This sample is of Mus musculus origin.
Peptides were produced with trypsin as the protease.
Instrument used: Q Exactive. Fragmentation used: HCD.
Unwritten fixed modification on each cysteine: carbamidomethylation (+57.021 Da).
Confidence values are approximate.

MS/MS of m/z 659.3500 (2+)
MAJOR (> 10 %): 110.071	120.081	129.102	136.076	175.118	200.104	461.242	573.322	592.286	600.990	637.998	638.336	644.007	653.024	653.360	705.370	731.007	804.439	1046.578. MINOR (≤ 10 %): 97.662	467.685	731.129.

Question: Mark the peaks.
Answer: 175.12: y(1), 461.24: y(4), 592.29: y(5), 705.37: y(6), 804.44: y(7), 1046.58: y(8), 573.32: y(9)^2+

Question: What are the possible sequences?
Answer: GDVK[+114.0429]VIMATNR (confident)

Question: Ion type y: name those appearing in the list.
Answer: y1, y4, y5, y6, y7, y8 and y9.